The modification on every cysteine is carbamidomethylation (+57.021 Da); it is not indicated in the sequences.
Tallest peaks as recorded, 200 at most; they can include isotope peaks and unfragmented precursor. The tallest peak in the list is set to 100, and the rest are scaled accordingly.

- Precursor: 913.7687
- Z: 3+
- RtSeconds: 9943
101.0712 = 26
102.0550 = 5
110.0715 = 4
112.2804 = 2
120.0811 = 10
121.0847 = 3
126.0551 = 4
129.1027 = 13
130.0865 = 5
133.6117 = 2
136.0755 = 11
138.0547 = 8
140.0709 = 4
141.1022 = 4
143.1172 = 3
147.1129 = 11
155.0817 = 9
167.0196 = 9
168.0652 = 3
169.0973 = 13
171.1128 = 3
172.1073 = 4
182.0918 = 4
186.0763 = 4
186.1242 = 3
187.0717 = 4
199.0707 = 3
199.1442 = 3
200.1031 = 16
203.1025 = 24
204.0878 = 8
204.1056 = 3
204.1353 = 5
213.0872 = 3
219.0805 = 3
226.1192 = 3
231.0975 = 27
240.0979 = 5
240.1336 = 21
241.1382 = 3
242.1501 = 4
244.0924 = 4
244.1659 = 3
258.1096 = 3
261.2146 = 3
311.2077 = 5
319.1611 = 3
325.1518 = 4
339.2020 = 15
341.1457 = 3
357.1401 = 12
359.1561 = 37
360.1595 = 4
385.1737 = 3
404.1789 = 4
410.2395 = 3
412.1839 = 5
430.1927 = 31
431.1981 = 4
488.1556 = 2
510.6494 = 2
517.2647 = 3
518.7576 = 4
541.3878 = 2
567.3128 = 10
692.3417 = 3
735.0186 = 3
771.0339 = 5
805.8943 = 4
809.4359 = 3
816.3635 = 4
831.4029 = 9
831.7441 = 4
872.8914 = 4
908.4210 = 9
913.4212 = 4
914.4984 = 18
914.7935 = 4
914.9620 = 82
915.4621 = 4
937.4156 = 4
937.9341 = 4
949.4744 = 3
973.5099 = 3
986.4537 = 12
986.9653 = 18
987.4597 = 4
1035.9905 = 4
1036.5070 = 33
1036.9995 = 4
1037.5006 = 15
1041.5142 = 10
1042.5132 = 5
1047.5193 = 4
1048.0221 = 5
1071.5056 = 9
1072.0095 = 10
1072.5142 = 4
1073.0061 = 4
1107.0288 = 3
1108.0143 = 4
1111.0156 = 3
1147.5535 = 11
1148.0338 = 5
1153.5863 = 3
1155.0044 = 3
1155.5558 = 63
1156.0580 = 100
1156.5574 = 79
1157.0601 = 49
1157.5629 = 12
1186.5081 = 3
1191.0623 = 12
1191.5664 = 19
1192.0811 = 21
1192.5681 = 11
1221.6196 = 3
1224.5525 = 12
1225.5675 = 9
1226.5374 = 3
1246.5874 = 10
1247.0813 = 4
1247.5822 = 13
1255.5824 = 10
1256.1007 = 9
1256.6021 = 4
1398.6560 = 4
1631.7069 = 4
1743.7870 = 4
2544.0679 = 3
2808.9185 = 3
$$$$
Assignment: TEQAPAAVVELENYGMPFSRTEDGK
Conf.: very strong
Alternatives: none found
Chemical formula: C118H183N31O42S
Calculated monoisotopic mass: 2738.2858 Da
Cleavages seen: 13 of 24
Protein's organism: Homo sapiens
Order not shown by the fragments: T1-E2, V9-E10, L11-Y14, G15-M16, P17-E22
Ion assignments: Q immonium = 101.0712, E immonium = 102.0550, F immonium = 120.0811, F immonium M+1 = 121.0847, y1-18 = 129.1027, y1-17 = 130.0865, Y immonium = 136.0755, y1 = 147.1129, y2-18 = 186.1242, a2 = 203.1025, a2 M+1 = 204.1056, y2 = 204.1353, b2-18 = 213.0872, b2 = 231.0975, internal APA = 240.1336, internal APA M+1 = 241.1382, internal AAV = 242.1501, y3 = 319.1611, internal PAAV = 339.2020, b3-18 = 341.1457, b3 = 359.1561, b3 M+1 = 360.1595, b4-18 = 412.1839, b4 = 430.1927, b4 M+1 = 431.1981, y9^2 = 518.7576, internal PAAVVE = 567.3128, y17^2 = 986.4537, y18^2 = 1035.9905, y9 = 1036.5070, y19^2 = 1071.5056, y19^2 M+1 = 1072.0095, y19^2 M+2 = 1072.5142, y20^2 = 1107.0288, y21^2 = 1155.5558, y21^2 M+1 = 1156.0580, y21^2 M+2 = 1156.5574, y21^2 M+3 = 1157.0601, y22^2 = 1191.0623, y22^2 M+1 = 1191.5664, y11 = 1224.5525, y23-17^2 = 1246.5874, y23-17^2 M+1 = 1247.0813, y15 = 1743.7870

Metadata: The sample originates from Homo sapiens. Sample details: method: Q Exactive, LC-MS/MS. Fragmentation | HCD.